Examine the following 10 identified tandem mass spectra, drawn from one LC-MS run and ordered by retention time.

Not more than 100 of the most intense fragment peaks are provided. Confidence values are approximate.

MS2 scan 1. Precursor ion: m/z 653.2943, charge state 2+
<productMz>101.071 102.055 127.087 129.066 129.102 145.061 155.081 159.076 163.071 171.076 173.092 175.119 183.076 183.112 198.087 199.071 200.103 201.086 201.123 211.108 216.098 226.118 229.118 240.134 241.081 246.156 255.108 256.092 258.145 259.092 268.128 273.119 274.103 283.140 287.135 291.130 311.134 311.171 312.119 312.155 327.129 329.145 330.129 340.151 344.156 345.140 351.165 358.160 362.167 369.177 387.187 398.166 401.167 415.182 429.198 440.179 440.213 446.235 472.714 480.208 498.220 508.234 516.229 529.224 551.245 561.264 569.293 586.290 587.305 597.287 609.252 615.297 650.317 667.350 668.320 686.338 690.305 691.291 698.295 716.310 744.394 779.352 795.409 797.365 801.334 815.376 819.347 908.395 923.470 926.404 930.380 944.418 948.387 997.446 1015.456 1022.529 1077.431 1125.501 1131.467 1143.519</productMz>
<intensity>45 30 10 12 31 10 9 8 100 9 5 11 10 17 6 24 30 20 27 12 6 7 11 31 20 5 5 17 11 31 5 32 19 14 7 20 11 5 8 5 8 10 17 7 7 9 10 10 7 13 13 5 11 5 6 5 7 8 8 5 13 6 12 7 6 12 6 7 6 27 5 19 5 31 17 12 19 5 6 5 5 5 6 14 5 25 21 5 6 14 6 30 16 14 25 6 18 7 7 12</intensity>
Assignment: EKEEVAEEAQSG (0.99)
Elemental formula: C52H84N14O25; Theoretical neutral mass: 1304.5732 Da; Mass error: +0.6 ppm; Share of listed intensity explained: 66%; Protein's organism: Homo sapiens; Residues the ladder does not order: E1-K2, S11-G12
Interpreted peaks: 101.071 [imm(Q)], 102.055 [a1], 145.061 [y2-H2O], 163.071 [y2], 173.092 [internal-AE-CO], 183.076 [internal-AE-H2O], 198.087 [internal-QS-H2O], 200.103 [internal-AQ], 201.086 [internal-AE], 201.123 [internal-EV-CO], 211.108 [internal-EV-H2O], 216.098 [internal-QS], 229.118 [internal-EV], 240.134 [b2-H2O], 241.081 [internal-EE-H2O], 258.145 [b2], 259.092 [internal-EE], 273.119 [y3-H2O], 274.103 [y3-NH3], 287.135 [internal-AQS], 291.130 [y3], 311.134 [internal-EAQ-H2O], 312.119 [internal-AEE-H2O], 329.145 [internal-EAQ], 330.129 [internal-AEE], 340.151 [internal-EEV-H2O], 344.156 [y4-H2O], 345.140 [y4-NH3], 358.160 [internal-EEV], 362.167 [y4], 369.177 [b3-H2O], 387.187 [b3], 401.167 [internal-AEEA], 429.198 [internal-EEVA], 472.714 [b8++], 498.220 [b4-H2O], 508.234 [b9++], 516.229 [b4], 587.305 [a5], 597.287 [b5-H2O], 615.297 [b5], 668.320 [b6-H2O], 686.338 [b6], 691.291 [y7], 797.365 [b7-H2O], 815.376 [b7], 926.404 [b8-H2O], 944.418 [b8], 997.446 [b9-H2O], 1015.456 [b9], 1125.501 [b10-H2O], 1143.519 [b10]

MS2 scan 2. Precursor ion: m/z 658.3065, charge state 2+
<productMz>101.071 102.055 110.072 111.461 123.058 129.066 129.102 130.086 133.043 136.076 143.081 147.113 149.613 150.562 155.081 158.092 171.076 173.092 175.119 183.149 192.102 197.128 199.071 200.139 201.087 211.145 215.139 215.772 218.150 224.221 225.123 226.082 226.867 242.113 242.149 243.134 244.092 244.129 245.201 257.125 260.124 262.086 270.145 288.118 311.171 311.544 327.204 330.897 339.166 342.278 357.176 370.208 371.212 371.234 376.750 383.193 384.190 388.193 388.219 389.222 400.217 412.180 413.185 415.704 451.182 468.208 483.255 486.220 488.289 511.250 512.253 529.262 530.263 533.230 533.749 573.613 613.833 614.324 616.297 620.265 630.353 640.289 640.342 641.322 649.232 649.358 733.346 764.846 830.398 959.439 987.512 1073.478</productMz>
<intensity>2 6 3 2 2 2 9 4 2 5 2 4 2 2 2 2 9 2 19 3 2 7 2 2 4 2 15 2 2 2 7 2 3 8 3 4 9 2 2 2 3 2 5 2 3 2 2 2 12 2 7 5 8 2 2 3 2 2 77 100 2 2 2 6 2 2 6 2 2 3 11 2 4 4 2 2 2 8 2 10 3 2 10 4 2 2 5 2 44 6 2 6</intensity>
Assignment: ELNEPLSNEDR (0.99)
Elemental formula: C53H86N16O23; Theoretical neutral mass: 1314.6052 Da; Mass error: -5.1 ppm; Share of listed intensity explained: 27%; Protein's organism: Homo sapiens; Residues the ladder does not order: E1-L2, N8-D10
Interpreted peaks: 102.055 [a1], 158.092 [y1-NH3], 175.119 [y1], 215.139 [a2], 225.123 [b2-H2O], 243.134 [b2], 339.166 [b3-H2O], 357.176 [b3], 415.704 [y7++], 468.208 [b4-H2O], 486.220 [b4], 533.230 [y4], 620.265 [y5], 733.346 [y6], 830.398 [y7], 959.439 [y8], 1073.478 [y9]

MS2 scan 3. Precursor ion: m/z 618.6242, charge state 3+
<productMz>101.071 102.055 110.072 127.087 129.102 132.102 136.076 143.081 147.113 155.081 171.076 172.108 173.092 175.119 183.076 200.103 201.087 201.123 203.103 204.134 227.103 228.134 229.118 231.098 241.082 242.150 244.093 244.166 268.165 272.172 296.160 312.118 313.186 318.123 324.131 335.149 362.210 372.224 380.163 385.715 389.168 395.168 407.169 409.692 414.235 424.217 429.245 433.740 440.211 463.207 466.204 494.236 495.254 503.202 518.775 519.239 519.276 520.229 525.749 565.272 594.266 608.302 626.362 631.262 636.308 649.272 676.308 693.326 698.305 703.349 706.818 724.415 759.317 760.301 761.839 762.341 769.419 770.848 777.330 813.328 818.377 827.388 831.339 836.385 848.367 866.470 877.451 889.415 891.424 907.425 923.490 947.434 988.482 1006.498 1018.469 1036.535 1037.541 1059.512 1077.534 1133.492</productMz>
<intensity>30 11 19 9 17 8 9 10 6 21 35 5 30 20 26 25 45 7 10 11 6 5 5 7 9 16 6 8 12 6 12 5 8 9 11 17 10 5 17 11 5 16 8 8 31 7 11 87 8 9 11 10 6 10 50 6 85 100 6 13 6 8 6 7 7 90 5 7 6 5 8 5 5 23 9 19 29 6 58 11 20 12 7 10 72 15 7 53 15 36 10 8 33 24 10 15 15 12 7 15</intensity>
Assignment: EAIQAAHDAVAQEGQC(+57.02)R (0.99)
Elemental formula: C74H120N26O28S; Theoretical neutral mass: 1852.8486 Da; Mass error: +1.2 ppm; Share of listed intensity explained: 59%; Protein's organism: Homo sapiens; Residues the ladder does not order: E1-A2, A5-H7
Interpreted peaks: 101.071 [imm(Q)], 102.055 [a1], 110.072 [imm(H)], 143.081 [internal-AA], 172.108 [internal-QA-CO], 173.092 [a2], 175.119 [y1], 183.076 [b2-H2O], 200.103 [internal-QA], 201.087 [b2], 242.150 [internal-IQ], 296.160 [b3-H2O], 313.186 [internal-AIQ], 318.123 [y2-NH3], 324.131 [internal-AHD], 335.149 [y2], 380.163 [y6-H2O++], 389.168 [y6++], 395.168 [internal-AAHD], 409.692 [b8-H2O++], 424.217 [b4-H2O], 463.207 [y3], 495.254 [b5-H2O], 503.202 [y4-NH3], 520.229 [y4], 631.262 [y5-H2O], 649.272 [y5], 698.305 [y13-NH3++], 703.349 [b7-H2O], 706.818 [y13++], 759.317 [y6-H2O], 760.301 [y6-NH3], 761.839 [y14-H2O++], 762.341 [y14-NH3++], 770.848 [y14++], 777.330 [y6], 818.377 [b8-H2O], 827.388 [y15++], 831.339 [y7-NH3], 836.385 [b8], 848.367 [y7], 889.415 [b9-H2O], 907.425 [b9], 947.434 [y8], 988.482 [b10-H2O], 1006.498 [b10], 1018.469 [y9], 1059.512 [b11-H2O], 1077.534 [b11], 1133.492 [y10]

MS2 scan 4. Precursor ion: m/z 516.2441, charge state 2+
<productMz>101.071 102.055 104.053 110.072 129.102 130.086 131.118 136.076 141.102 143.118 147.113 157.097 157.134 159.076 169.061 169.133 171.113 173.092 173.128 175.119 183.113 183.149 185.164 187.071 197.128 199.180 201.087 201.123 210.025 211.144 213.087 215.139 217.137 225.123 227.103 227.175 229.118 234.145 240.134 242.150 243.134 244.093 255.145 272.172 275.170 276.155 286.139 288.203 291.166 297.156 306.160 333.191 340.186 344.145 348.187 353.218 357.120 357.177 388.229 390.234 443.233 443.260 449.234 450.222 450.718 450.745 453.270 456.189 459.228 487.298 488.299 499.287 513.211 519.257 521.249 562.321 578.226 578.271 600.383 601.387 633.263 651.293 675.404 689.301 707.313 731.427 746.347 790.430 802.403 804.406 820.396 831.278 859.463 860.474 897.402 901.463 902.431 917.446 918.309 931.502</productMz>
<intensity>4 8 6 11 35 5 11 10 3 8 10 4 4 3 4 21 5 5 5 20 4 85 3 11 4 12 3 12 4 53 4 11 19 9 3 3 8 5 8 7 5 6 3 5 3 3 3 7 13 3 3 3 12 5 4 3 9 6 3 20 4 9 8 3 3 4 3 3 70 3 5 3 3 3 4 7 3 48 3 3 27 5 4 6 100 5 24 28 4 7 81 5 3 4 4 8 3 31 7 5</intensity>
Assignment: EGVLY(+79.97)VGSK (0.90)
Elemental formula: C43H71N10O17P; Theoretical neutral mass: 1030.4736 Da; Mass error: +0.0 ppm; Share of listed intensity explained: 16%; Residues the ladder does not order: none
Interpreted peaks: 102.055 [a1], 129.102 [y1-H2O], 130.086 [y1-NH3], 136.076 [imm(Y)], 147.113 [y1], 159.076 [a2], 169.061 [b2-H2O], 187.071 [b2], 234.145 [y2], 286.139 [b3], 291.166 [y3], 390.234 [y4], 633.263 [y5], 746.347 [y6], 902.431 [y8]

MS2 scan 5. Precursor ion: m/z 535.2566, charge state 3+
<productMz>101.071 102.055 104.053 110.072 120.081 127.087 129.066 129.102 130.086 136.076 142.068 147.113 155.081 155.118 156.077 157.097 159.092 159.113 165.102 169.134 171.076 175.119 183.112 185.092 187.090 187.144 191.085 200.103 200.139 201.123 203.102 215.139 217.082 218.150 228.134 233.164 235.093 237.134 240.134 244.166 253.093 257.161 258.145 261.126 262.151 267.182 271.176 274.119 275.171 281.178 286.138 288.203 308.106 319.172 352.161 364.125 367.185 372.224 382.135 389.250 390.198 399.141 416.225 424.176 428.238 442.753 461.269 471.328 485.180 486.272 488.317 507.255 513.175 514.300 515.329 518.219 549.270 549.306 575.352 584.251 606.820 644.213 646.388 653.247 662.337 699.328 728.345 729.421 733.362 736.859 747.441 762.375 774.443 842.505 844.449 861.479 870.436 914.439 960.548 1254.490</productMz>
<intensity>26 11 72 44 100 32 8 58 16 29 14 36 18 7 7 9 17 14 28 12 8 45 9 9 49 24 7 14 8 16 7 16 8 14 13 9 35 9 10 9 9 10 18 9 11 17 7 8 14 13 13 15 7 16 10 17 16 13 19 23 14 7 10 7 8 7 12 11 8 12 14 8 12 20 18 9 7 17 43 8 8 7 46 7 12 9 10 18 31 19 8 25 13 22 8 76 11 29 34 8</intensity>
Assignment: MMEN(+0.98)HVSQASVTIR (0.99)
Elemental formula: C65H110N20O23S2; Theoretical neutral mass: 1602.7494 Da; Mass error: -0.9 ppm; Share of listed intensity explained: 38%; Protein's organism: Homo sapiens; Residues the ladder does not order: M2-E3
Interpreted peaks: 101.071 [imm(Q)], 102.055 [imm(E)], 104.053 [imm(M)], 110.072 [imm(H)], 175.119 [y1], 235.093 [a2], 240.134 [internal-ASV-H2O], 258.145 [internal-ASV], 271.176 [y2-NH3], 288.203 [y2], 352.161 [internal-N(+0.98)HV], 364.125 [internal-EN(+0.98)H-H2O], 372.224 [y3-NH3], 382.135 [internal-EN(+0.98)H], 389.250 [y3], 488.317 [y4], 513.175 [internal-MEN(+0.98)H], 549.306 [y10++], 575.352 [y5], 606.820 [y11++], 644.213 [b5], 646.388 [y6], 662.337 [y12-H2O++], 728.345 [y13-NH3++], 736.859 [y13++], 774.443 [y7], 844.449 [y8-NH3], 861.479 [y8], 960.548 [y9]

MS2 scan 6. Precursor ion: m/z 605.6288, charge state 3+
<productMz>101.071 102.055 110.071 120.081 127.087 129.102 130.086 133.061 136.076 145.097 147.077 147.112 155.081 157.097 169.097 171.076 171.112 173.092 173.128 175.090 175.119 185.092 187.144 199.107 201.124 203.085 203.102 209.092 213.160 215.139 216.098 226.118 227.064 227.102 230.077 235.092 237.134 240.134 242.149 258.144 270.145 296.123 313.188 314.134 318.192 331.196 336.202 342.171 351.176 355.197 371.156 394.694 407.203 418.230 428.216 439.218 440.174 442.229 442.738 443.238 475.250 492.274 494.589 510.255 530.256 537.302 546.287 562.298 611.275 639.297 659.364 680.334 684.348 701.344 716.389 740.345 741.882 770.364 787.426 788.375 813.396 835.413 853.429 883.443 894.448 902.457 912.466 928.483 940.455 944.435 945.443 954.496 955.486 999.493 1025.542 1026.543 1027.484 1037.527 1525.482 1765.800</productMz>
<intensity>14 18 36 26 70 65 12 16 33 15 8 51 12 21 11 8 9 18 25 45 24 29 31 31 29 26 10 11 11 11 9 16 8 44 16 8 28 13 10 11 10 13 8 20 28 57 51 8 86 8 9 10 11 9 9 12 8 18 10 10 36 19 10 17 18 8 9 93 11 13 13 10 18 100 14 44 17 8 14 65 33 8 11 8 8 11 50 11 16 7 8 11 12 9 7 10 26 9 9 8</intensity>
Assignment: HVVPEPESSLTEAYEK (0.99)
Elemental formula: C80H123N19O29; Theoretical neutral mass: 1813.8734 Da; Mass error: -4.9 ppm; Share of listed intensity explained: 29%; Protein's organism: Homo sapiens; Residues the ladder does not order: H1-V2, P4-E5, P6-E7
Interpreted peaks: 102.055 [imm(E)], 110.071 [imm(H)], 129.102 [y1-H2O], 130.086 [y1-NH3], 136.076 [imm(Y)], 147.112 [y1], 237.134 [b2], 258.144 [y2-H2O], 296.123 [internal-PES-H2O], 314.134 [internal-PES], 318.192 [b3-H2O], 336.202 [b3], 439.218 [y3], 510.255 [y4], 562.298 [b5], 639.297 [y5], 740.345 [y6], 770.364 [b14++], 835.413 [y7-H2O], 853.429 [y7], 940.455 [y8], 1027.484 [y9]

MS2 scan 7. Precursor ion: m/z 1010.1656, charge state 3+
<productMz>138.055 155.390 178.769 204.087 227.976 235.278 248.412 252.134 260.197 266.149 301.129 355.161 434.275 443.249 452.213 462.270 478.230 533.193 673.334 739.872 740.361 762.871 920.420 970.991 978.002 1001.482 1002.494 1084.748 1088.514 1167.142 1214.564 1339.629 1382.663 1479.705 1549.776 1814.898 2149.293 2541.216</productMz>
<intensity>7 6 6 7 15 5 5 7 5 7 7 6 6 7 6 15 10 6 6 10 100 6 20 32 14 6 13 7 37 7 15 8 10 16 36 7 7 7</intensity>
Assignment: HYPAPEGPAPAPPGPLPPAPN(+0.98)SGTGPSGVAGGR (0.90)
Elemental formula: C135H202N38O42; Theoretical neutral mass: 3027.4839 Da; Mass error: -2.9 ppm; Share of listed intensity explained: 71%; Protein's organism: Homo sapiens; Residues the ladder does not order: H1-Y2, P3-A9, P10-A11, P12-G14, P15-L16, P18-A19, P20-N21, S22-R33
Interpreted peaks: 252.134 [internal-PPG], 266.149 [internal-PAP], 301.129 [b2], 355.161 [internal-APEG], 452.213 [internal-PAPEG], 462.270 [internal-PPGPL], 478.230 [internal-PPAPN(+0.98)], 740.361 [y17++], 920.420 [b9], 970.991 [y22++], 1002.494 [y12], 1088.514 [b11], 1214.564 [y14], 1339.629 [b14], 1382.663 [y16], 1479.705 [y17], 1549.776 [b16], 1814.898 [b19]

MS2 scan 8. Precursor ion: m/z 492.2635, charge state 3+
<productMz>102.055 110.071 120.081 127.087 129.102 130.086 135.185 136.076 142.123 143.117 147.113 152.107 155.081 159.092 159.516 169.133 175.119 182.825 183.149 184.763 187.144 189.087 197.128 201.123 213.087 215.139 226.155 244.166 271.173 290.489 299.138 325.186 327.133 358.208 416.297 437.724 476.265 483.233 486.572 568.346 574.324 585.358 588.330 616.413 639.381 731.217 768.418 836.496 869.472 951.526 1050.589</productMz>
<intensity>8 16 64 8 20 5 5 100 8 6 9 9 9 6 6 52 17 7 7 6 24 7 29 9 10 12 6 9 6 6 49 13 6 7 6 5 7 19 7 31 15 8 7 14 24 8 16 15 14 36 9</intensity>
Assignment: YYPVDGYSLLKR as its M+1 isotope (0.99)
Elemental formula: C70H104N16O19; Theoretical neutral mass: 1472.7664 Da; Share of listed intensity explained: 34%; Residues the ladder does not order: G6-Y7, S8-L9, L10-K11
Interpreted peaks: 136.076 [imm(Y)], 175.119 [y1], 299.138 [a2], 327.133 [b2], 416.297 [y3], 476.265 [y8++], 574.324 [y10++], 616.413 [y5], 836.496 [y7], 951.526 [y8], 1050.589 [y9]

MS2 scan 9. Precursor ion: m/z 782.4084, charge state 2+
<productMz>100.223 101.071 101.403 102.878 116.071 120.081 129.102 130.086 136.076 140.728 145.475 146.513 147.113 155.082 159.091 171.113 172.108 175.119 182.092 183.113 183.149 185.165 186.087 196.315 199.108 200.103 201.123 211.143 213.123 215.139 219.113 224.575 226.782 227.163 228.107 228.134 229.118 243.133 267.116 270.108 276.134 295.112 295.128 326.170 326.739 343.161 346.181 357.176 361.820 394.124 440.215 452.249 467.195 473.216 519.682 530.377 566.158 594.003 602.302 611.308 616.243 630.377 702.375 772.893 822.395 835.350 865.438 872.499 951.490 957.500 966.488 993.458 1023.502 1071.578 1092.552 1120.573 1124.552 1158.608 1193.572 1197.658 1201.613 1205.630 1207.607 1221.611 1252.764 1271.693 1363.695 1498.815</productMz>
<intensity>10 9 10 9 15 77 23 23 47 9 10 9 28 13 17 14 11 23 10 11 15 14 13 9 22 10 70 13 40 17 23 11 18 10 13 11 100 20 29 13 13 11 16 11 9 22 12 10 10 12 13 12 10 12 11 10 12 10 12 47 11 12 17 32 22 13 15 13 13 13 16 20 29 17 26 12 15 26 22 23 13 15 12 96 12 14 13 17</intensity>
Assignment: DLIPTGTYIEDVAR as its M+1 isotope (0.99)
Elemental formula: C69H111N17O24; Theoretical neutral mass: 1561.7988 Da; Share of listed intensity explained: 31%; Protein's organism: Homo sapiens; Residues the ladder does not order: D1-L2, I9-A13
Interpreted peaks: 136.076 [imm(Y)], 175.119 [y1], 201.123 [a2], 229.118 [b2], 357.176 [internal-PTGT], 602.302 [y11-H2O++], 611.308 [y11++], 702.375 [y6], 772.893 [parent-H2O++], 865.438 [y7], 966.488 [y8], 1023.502 [y9], 1124.552 [y10], 1221.611 [y11]

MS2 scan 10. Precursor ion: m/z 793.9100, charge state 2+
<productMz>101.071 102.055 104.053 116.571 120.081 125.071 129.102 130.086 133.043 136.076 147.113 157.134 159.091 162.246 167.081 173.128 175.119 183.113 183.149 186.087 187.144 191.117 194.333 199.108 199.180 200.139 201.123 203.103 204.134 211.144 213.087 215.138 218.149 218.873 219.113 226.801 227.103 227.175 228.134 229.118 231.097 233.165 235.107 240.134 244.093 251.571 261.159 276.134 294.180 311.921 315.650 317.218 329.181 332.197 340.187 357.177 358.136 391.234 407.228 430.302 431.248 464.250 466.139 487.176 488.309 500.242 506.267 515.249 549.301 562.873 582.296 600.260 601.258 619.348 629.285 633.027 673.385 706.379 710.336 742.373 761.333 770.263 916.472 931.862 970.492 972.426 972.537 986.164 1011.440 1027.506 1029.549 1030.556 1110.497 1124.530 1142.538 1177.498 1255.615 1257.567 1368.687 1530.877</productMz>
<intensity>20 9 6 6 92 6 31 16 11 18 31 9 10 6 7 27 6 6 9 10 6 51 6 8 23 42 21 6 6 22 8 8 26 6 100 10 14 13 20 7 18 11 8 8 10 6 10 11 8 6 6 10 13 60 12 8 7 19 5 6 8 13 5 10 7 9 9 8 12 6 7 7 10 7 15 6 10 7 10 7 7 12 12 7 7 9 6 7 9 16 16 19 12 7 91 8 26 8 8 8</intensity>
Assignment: AFLIN(+0.98)GYTSMDLLK (0.99)
Elemental formula: C73H115N15O22S; Theoretical neutral mass: 1585.8062 Da; Mass error: -0.5 ppm; Share of listed intensity explained: 40%; Protein's organism: Homo sapiens; Residues the ladder does not order: A1-F2, Y7-T8, D11-L13
Interpreted peaks: 104.053 [imm(M)], 120.081 [imm(F)], 129.102 [y1-H2O], 130.086 [y1-NH3], 136.076 [imm(Y)], 147.113 [y1], 191.117 [a2], 219.113 [b2], 332.197 [b3], 488.309 [y4], 619.348 [y5], 706.379 [y6], 970.492 [y8], 1027.506 [y9], 1124.530 [y10-H2O], 1142.538 [y10], 1255.615 [y11]

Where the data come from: The biological material was derived from Homo sapiens. Sample details: material: brain; extract: sarkosyl-insoluble fraction; clinical group: Parkinson's disease; method: label-free LC-MS/MS, Q Exactive Plus. The digesting enzyme was trypsin. Tandem mass spectra were obtained by HCD.